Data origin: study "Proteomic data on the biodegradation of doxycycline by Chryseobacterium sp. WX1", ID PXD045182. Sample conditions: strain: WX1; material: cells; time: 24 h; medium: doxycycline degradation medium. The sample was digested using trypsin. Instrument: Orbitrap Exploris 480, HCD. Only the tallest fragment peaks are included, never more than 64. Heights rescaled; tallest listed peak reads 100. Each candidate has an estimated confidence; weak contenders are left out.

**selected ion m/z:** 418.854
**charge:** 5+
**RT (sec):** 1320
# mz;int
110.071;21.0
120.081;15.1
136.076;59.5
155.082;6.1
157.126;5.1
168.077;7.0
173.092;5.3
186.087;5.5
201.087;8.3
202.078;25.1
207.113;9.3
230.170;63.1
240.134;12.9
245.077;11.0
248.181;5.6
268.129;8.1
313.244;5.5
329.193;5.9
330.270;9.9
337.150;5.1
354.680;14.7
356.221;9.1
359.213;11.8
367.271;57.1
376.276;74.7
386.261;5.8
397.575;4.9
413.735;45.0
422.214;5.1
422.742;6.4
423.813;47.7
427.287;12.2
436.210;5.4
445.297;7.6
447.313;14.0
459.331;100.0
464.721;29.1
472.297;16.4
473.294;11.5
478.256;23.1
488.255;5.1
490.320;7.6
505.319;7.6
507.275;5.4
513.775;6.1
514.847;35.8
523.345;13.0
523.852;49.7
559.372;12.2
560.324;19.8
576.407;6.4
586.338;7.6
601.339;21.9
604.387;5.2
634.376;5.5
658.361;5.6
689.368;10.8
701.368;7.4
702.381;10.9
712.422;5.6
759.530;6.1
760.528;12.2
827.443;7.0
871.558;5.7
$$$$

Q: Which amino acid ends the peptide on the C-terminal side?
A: Lysine, symbol K.

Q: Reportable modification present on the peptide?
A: Yes. To report: a TMT 6/10/11-plex tag on K5, a TMT 6/10/11-plex tag on K12 and a TMT 6/10/11-plex tag on K13.

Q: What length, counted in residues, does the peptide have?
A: A total of 13 residues.

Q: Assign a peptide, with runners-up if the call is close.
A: QGVSK(tmt)DEAEALK(tmt)K(tmt)
Estimated confidence: high, 99%

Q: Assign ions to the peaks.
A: 168.077: b2-H2O; 173.092: internal-EA-CO; 186.087: b2; 201.087: internal-EA; 230.170: cleaved tag; 245.077: internal-DE; 268.129: b3-NH3; 356.221: b5-H2O++; 367.271: y2++; 376.276: y1; 413.735: b6-H2O++; 422.742: b6++; 423.813: y3++; 427.287: internal-SK(tmt)-H2O; 445.297: internal-SK(tmt); 459.331: y4++; 473.294: internal-K(tmt)D; 478.256: b7-H2O++; 513.775: b8-H2O++; 514.847: y5-H2O++; 523.852: y5++; 559.372: y6++; 560.324: internal-SK(tmt)D; 689.368: internal-SK(tmt)DE; 712.422: b5-NH3; 827.443: b6-NH3

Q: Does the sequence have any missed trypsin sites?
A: 2 altogether: after K5 and K12.